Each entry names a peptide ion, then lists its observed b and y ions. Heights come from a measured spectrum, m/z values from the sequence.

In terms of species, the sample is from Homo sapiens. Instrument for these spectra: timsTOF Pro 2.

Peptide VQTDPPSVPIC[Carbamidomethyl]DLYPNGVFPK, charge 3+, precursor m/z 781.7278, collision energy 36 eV
379.71 [0.621] <y7^2>,
391.23 [0.838] <y3>,
444.21 [0.534] <b4>,
541.26 [0.534] <b5>,
638.31 [0.758] <b6>,
661.37 [0.478] <y6>,
725.35 [0.888] <b7>,
758.42 [0.963] <y7>,
760.38 [1.000] <y13^2>,
824.41 [0.689] <b8>,
921.47 [0.808] <b9>,
921.48 [0.665] <y8>,
950.49 [0.758] <y17^2>,
1034.55 [0.478] <b10>,
1034.57 [0.385] <y9>,
1149.59 [0.491] <y10>,
1309.61 [0.056] <b12>,
1309.62 [0.323] <y11>,
1519.76 [0.193] <y13>

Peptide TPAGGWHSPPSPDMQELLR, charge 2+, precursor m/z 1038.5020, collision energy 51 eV
570.27 [0.424] <b6>,
658.39 [0.471] <y5>,
707.33 [0.541] <b7>,
789.43 [0.424] <y6>,
794.36 [0.814] <b8>,
891.41 [0.256] <b9>,
1001.51 [0.494] <y8>,
1185.59 [0.483] <y10>,
1282.65 [1.000] <y11>

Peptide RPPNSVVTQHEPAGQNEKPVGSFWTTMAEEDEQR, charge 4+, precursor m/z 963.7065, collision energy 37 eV
432.22 [0.589] <y3>,
547.25 [0.564] <y4>,
676.29 [0.508] <y5>,
698.30 [0.702] <y11^2>,
805.33 [0.452] <y6>,
979.53 [1.000] <b9>,
1108.46 [0.452] <y9>,
1191.54 [0.629] <y20^2>,
1209.51 [0.605] <y10>

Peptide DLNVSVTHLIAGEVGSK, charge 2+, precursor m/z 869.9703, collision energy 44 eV
343.16 [0.425] <b3>,
390.23 [0.575] <y4>,
442.23 [0.937] <b4>,
529.26 [0.748] <b5>,
576.30 [1.000] <y6>,
647.34 [0.496] <y7>,
760.42 [0.725] <y8>,
866.44 [0.433] <b8>,
873.50 [0.213] <y9>,
979.52 [0.740] <b9>,
1010.56 [0.614] <y10>,
1092.60 [0.520] <b10>,
1111.61 [0.480] <y11>,
1163.64 [0.677] <b11>,
1210.68 [0.834] <y12>,
1297.71 [0.866] <y13>,
1396.78 [0.685] <y14>

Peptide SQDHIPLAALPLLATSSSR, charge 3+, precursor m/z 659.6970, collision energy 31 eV
436.22 [0.064] <y4>,
608.30 [0.674] <y6>,
721.38 [0.570] <y7>,
862.44 [0.471] <b8>,
931.52 [0.459] <y9>,
933.48 [0.337] <b9>,
1046.56 [1.000] <b10>

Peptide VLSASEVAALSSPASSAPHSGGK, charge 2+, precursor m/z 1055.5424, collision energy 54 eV
300.19 [0.755] <b3>,
458.26 [0.660] <b5>,
485.25 [0.730] <y5>,
582.30 [1.000] <y6>,
587.30 [0.395] <b6>,
653.34 [0.465] <y7>,
686.37 [0.585] <b7>,
740.37 [0.235] <y8>,
757.41 [0.445] <b8>,
827.40 [0.285] <y9>,
828.45 [0.330] <b9>,
898.44 [0.295] <y10>,
941.53 [0.435] <b10>,
995.49 [0.240] <y11>,
1082.52 [0.350] <y12>,
1169.55 [0.945] <y13>,
1282.64 [0.330] <y14>,
1283.68 [0.200] <b14>,
1353.68 [0.535] <y15>,
1424.71 [0.300] <y16>,
1523.78 [0.260] <y17>

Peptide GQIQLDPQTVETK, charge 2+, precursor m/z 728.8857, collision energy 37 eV
299.17 [0.502] <b3>,
377.20 [0.420] <y3>,
540.31 [0.369] <b5>,
577.32 [0.261] <y5>,
655.34 [0.759] <b6>,
705.38 [0.559] <y6>,
802.43 [1.000] <y7>,
880.45 [0.400] <b8>,
917.46 [0.369] <y8>,
1030.54 [0.636] <y9>,
1080.57 [0.302] <b10>,
1158.60 [0.246] <y10>

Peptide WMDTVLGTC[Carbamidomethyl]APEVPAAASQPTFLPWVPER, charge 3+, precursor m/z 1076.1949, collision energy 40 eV
401.21 [0.253] <y3>,
500.28 [1.000] <y4>,
621.34 [0.527] <y10^2>,
633.27 [0.604] <b5>,
746.35 [0.621] <b6>,
783.41 [0.885] <y6>,
883.96 [0.539] <y16^2>,
896.50 [0.802] <y7>,
1241.67 [0.736] <y10>

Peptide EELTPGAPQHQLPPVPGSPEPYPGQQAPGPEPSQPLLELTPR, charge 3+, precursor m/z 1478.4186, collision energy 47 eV
615.35 [0.809] <y5>,
627.30 [0.511] <b6>,
795.39 [1.000] <b8>,
1056.56 [0.730] <y20^2>,
1250.71 [0.064] <y11>,
1299.66 [0.503] <y24^2>,
1420.22 [0.681] <y27^2>,
1476.81 [0.071] <y13>,
1479.23 [0.979] <b29^2>,
1495.75 [0.447] <b14>